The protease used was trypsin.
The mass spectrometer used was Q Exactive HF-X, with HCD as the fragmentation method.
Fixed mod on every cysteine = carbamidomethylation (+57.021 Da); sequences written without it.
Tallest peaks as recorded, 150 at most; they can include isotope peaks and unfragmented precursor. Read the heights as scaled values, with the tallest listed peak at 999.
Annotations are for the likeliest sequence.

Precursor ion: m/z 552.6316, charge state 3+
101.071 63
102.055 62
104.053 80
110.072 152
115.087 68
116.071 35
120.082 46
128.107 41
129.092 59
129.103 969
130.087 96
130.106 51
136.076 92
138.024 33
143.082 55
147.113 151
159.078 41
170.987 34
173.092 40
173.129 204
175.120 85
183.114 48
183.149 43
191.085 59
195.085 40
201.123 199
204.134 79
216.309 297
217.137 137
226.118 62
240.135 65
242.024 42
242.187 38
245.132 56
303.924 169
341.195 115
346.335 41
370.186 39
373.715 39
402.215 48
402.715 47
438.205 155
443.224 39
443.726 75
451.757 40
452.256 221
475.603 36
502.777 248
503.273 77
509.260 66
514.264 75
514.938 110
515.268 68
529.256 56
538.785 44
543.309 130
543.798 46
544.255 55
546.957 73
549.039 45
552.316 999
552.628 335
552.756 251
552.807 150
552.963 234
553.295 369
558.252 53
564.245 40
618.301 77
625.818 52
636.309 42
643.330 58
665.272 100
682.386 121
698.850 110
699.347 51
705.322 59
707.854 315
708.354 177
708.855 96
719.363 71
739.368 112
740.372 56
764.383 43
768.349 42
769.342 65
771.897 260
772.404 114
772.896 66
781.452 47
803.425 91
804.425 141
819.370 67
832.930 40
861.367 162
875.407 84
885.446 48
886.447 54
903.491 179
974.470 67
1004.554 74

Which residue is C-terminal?
Lysine (K).

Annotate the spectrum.
147.113 (y1 +K), 204.134 (y2 +G), 341.195 (y3 +H), 682.386 (y6 +ELV), 781.452 (y7 +V), 643.330 (y11²⁺), 707.854 (y12²⁺ +E), 771.897 (y13²⁺ +K), 514.938 (y13³⁺), 242.187 (b2 +IK), 618.301 (b5 +ECS), 129.103 (y1-H2O), 130.087 (y1-NH3), 698.850 (y12-H2O²⁺), 546.957 (precursor-NH3³⁺), 552.628 (precursor³⁺), 102.055 (imm(E)), 110.072 (imm(H)), 130.106 (y1-H2O isotope), 515.268 (y13³⁺ isotope), 552.963 (precursor³⁺ isotope), 553.295 (precursor³⁺ 2nd isotope), 699.347 (y12-H2O²⁺ isotope), 708.354 (y12²⁺ isotope), 708.855 (y12²⁺ 2nd isotope), 772.404 (y13²⁺ isotope)

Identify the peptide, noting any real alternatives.
IKECSEKVELVHGK
ID confidence: firm